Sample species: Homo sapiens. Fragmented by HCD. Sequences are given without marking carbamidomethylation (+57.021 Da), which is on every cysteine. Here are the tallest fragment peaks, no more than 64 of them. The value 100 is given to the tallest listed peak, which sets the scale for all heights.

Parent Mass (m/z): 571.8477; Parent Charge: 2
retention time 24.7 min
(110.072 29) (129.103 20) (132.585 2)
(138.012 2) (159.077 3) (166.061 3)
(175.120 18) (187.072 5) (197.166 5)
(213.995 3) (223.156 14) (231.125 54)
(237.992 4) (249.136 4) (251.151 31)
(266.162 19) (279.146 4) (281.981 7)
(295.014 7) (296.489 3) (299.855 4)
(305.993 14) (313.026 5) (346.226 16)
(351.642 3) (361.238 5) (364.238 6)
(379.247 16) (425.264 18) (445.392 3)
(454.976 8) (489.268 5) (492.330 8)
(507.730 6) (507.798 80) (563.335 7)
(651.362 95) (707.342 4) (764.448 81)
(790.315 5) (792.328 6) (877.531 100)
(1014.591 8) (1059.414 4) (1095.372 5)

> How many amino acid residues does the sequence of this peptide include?
9 residues long.

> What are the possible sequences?
KHLLPEHIR
Certainty: 99%
Other possibilities: none found

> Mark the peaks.
877.531,y_7+
651.362,y_5+
764.448,y_6+
507.798,y_8++
251.151,int. HL
110.072,H immonium
266.162,b_2+
175.120,y_1+
425.264,y_3+
379.247,b_3+
223.156,int. HL-CO
1014.591,y_8+
492.330,b_4+
563.335,parent-NH3++
364.238,int. HLL
361.238,b_3-H2O+
249.136,b_2-NH3+

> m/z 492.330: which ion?
m/z 492.330 is assigned as b_4+, that is, the first 4 residues (KHLL), charge 1+.

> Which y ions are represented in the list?
y1, y3, y5, y6, y7 and y8.